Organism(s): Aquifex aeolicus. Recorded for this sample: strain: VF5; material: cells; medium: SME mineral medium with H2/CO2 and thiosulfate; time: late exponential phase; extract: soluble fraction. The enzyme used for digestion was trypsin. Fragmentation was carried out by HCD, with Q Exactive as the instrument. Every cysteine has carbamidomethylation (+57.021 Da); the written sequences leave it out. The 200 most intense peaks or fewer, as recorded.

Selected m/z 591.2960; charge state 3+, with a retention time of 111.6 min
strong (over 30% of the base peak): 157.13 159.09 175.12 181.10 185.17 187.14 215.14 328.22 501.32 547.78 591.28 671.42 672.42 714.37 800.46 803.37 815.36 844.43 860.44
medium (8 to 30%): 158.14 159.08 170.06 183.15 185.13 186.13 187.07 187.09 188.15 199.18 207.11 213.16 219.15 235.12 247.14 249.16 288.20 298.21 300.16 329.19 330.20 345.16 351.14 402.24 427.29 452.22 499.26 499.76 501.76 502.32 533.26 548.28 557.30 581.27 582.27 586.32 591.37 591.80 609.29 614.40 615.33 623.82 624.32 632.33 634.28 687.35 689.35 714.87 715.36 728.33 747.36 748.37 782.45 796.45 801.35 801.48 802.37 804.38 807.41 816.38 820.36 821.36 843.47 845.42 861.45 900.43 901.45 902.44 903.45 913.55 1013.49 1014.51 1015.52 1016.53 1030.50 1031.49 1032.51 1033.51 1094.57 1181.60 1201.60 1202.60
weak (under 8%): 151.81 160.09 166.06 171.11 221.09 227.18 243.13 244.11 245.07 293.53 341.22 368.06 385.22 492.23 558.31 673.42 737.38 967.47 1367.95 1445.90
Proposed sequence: TGWFVSPHLISENER - 99%
Molecular formula: C80H118N22O24; Mass error: -1.6 ppm; Matched intensity: 21%; Bond coverage: 10 of 14; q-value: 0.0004; From protein: tetrahydrofolate synthase (folC, O67833); Observed mass: 1770.866 Da; Order taken from the database: T1-G2, S11-E14
Peaks accounted for: 159.09 is immonium W, 860.44 is y7, 714.37 is y12^2, 547.78 is y9^2, 175.12 is y1, 747.36 is y6, 714.87 is y12^2 M+1, 499.26 is y8^2, 1094.57 is y9, 499.76 is y8^2 M+1, 548.28 is y9^2 M+1, 634.28 is y5, 159.08 is b2, 345.16 is b3, 861.45 is y7 M+1, 1181.60 is y10, 632.33 is y11-NH3^2, 807.41 is y13^2, 748.37 is y6 M+1, 492.23 is b4, 160.09 is immonium W M+1